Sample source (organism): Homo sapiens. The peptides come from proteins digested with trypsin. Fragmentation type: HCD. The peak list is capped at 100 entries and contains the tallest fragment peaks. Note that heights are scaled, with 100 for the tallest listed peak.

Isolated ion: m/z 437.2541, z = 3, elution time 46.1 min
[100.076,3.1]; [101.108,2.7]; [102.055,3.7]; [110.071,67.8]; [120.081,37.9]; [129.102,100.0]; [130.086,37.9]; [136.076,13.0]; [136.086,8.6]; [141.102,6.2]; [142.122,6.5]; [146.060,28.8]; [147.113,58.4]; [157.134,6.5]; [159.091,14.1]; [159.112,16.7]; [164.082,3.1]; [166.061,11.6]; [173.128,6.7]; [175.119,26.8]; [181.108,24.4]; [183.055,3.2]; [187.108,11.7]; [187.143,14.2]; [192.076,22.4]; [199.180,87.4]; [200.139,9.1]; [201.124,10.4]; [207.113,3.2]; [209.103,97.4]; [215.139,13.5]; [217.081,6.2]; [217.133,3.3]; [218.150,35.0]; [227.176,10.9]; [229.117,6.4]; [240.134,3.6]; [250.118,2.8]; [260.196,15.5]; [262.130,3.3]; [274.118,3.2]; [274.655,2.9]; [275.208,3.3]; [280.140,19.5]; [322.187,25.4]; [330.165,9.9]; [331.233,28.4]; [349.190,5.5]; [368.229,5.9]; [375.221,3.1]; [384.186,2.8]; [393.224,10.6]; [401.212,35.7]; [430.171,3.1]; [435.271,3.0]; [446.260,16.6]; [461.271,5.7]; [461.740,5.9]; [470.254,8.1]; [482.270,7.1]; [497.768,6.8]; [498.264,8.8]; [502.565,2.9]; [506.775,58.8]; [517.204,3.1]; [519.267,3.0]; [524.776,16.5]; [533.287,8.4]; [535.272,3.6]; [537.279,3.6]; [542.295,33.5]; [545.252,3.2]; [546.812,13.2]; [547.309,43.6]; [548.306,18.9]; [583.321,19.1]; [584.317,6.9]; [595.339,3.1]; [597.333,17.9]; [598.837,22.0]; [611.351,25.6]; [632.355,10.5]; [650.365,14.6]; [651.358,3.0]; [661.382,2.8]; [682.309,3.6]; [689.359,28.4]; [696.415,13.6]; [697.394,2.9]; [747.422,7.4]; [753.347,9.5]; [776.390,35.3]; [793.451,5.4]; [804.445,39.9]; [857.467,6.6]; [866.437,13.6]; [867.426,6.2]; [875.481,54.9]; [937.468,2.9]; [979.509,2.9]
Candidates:
1) LIAHAGSLTN(deam)LAK (0.99)
Bond coverage: 12 of 12; Protein: Nucleolar protein 56 (NOP56, O00567); Protein positions: 308-320; Protein's organism: Homo sapiens; Neutral mass: 1308.740 Da; Stretches of unproven order: none
Peaks accounted for:
ion	m/z
imm K	101.108
imm H	110.071
y1-H2O	129.102
y1-NH3	130.086
y1	147.113
internal-AH-CO	181.108
internal-LT-CO	187.143
a2	199.180
y2-H2O	200.139
y2-NH3	201.124
internal-AH	209.103
internal-LT	215.139
internal-TN(deam)	217.081
y2	218.150
b2	227.176
internal-N(deam)L	229.117
internal-AHA	280.140
y6-NH3++	322.187
internal-LTN(deam)	330.165
y3	331.233
internal-IAHA	393.224
b4	435.271
y4	446.260
y10-H2O++	497.768
y10-NH3++	498.264
y10++	506.775
y11-H2O++	533.287
y11++	542.295
b11++	546.812
y5	547.309
y12++	598.837
b7-H2O	632.355
b7	650.365
y7	747.422
y8	804.445
y9-H2O	857.467
y9	875.481
b10	979.509